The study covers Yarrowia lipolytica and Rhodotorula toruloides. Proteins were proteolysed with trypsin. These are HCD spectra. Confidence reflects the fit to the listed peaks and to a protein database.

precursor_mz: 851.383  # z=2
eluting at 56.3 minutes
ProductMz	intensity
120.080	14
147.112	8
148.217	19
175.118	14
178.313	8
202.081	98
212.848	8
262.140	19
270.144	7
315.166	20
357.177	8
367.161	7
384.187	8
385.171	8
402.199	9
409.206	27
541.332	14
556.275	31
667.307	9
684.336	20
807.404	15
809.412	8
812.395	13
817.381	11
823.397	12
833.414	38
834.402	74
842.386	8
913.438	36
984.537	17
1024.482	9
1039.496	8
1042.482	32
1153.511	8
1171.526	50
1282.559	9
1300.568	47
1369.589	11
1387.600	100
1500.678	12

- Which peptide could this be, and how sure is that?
  SNLSEEETQQFFDK (confidence 0.99)

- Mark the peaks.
  immonium F = 120.080 | y1 = 147.112 | b2 = 202.081 | y2 = 262.140 | b3 = 315.166 | b4-H2O = 384.187 | b4-NH3 = 385.171 | b4 = 402.199 | y3 = 409.206 | y4 = 556.275 | y5-NH3 = 667.307 | y5 = 684.336 | y6 = 812.395 | prec-H2O++ = 842.386 | y7 = 913.438 | y8-H2O = 1024.482 | y8 = 1042.482 | y9-H2O = 1153.511 | y9 = 1171.526 | y10-H2O = 1282.559 | y10 = 1300.568 | y11-H2O = 1369.589 | y11 = 1387.600 | y12 = 1500.678

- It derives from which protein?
  RHTO0S06e01090g1_1 (FGENESH: predicted gene_2.44, A0A061B140, Rhodotorula toruloides), residues 87 to 100.

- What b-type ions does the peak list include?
  b2, b3 and b4.